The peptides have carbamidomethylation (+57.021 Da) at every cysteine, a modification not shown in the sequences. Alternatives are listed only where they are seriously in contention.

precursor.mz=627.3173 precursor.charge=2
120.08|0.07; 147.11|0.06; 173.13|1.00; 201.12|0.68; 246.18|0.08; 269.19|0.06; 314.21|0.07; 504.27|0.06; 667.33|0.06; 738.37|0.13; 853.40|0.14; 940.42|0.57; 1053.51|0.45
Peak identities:
  147.11 y1 +K
  246.18 y2 +V
  504.27 y4 +EE
  667.33 y5 +Y
  738.37 y6 +A
  853.40 y7 +D
  940.42 y8 +S
  1053.51 y9 +L
  201.12 b2 +SL
  314.21 b3 +L
  173.13 a2
Assignment: SLLSDAYEEVK
Assignment confidence: about even, 50%
Other contenders: SLISDAYEEVK, about even, 50%
Leucine and isoleucine cannot be told apart here.

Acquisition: Metaproteomic analysis of biological traces recovered from historical garments to identify proteins from humans, microbes and other organisms. Thirteen textile samples were analysed. Recorded for this sample: material: biological traces on historical clothing; extract: SDS-PAGE single band, trypsin digest. Digestion: trypsin. Instrument = Orbitrap Astral.